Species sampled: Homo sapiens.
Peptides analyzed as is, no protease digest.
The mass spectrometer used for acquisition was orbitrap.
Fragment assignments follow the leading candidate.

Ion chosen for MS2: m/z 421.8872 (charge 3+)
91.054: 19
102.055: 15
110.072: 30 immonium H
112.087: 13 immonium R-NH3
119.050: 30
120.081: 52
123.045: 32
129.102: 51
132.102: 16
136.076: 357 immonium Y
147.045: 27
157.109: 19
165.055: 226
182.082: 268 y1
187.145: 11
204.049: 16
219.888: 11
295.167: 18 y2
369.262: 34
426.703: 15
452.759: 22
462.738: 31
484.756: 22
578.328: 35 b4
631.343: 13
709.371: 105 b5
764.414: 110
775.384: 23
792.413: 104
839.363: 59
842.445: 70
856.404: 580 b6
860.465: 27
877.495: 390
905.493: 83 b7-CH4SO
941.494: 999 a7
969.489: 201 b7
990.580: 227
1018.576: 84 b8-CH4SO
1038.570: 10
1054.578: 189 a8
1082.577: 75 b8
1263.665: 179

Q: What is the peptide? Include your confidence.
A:
  RQHRMM[+15.9949]ILY | probable
  RQHRM[+15.9949]MILY | unlikely

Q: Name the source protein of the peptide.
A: U5 small nuclear ribonucleoprotein 200 kDa helicase (SNRNP200, O75643), residues 322 to 330.